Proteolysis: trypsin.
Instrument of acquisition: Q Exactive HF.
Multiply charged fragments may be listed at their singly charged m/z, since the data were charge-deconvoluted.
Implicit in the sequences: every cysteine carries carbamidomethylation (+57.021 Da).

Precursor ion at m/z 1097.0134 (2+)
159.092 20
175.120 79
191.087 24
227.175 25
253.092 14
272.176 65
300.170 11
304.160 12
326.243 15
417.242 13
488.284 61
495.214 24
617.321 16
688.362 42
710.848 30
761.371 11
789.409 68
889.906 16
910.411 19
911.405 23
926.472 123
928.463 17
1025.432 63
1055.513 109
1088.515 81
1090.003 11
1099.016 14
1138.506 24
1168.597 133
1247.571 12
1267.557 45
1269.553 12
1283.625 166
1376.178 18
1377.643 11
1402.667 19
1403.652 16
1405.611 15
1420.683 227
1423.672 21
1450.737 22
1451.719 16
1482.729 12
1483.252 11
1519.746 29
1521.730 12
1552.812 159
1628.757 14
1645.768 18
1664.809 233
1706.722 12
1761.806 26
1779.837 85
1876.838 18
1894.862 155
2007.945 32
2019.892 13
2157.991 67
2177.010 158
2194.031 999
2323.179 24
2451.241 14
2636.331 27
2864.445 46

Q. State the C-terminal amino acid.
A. Arginine (R).

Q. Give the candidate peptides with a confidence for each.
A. WIDDGSVHDLEHTAEAIER [99%]

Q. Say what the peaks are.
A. 159.092 = imm W; 175.120 = y1; 272.176 = a2; 300.170 = b2; 304.160 = y2; 417.242 = y3; 488.284 = y4; 617.321 = y5; 688.362 = y6; 710.848 = y12++; 789.409 = y7; 889.906 = y16++; 910.411 = b8; 926.472 = y8; 1025.432 = b9; 1055.513 = y9; 1088.515 = p-NH3++; 1138.506 = b10; 1168.597 = y10; 1267.557 = b11; 1283.625 = y11; 1402.667 = y12-H2O; 1403.652 = y12-NH3; 1420.683 = y12; 1519.746 = y13; 1645.768 = y15-H2O; 1761.806 = y16-NH3; 1876.838 = y17-NH3